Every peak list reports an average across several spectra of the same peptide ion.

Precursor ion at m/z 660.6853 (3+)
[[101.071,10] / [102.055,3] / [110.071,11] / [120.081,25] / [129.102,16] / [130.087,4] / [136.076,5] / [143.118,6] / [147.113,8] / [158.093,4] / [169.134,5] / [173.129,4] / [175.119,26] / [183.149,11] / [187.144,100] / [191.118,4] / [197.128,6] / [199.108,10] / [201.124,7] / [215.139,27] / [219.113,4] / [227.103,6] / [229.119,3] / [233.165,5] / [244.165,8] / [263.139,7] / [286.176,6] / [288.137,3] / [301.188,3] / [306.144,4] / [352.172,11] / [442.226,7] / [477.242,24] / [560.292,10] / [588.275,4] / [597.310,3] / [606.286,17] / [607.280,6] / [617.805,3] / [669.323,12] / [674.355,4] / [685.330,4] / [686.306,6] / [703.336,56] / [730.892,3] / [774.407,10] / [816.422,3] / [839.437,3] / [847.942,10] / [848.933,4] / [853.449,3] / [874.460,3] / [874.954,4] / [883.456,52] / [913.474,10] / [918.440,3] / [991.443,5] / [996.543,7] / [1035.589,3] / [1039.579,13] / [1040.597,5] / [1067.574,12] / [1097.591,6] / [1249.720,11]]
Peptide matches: {"TIAFSLLDLAPIPEGSSAR, carrying a sodium ion in place of a proton (+21.982 Da) at an undetermined site": "99%"}
Source protein: Luciferase-like monooxygenase (yhbW, P0ADV5) | Location: 5-23
Annotated peaks: 187.144 a2, 703.336 y7, 883.456 b8, 215.139 b2, 175.119 y1, 120.081 imm F, 477.242 y5, 606.286 y6, 1039.579 a10, 1067.574 b10, 352.172 y7++, 913.474 y9, 847.942 y16++, 774.407 y15++, 199.108 PE-CO internal, 201.124 SL internal, 996.543 b9, 197.128 b2-H2O, 1097.591 y11, 607.280 y6 iso1, 286.176 b3, 686.306 y7-NH3, 227.103 PE internal, 1040.597 a10 iso1, 674.355 y13++, 173.129 SL-CO internal, 685.330 y7-H2O, 874.954 y17-NH3++, 306.144 AFS internal, 219.113 AF internal, 191.118 AF-CO internal, 588.275 y6-H2O, 158.093 y1-NH3, 816.422 y8, 102.055 imm E, 288.137 AFS-H2O internal, 874.460 y17-H2O++, 730.892 y14++, 617.805 y12++

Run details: The sample originates from Escherichia coli. Ions fragmented via HCD.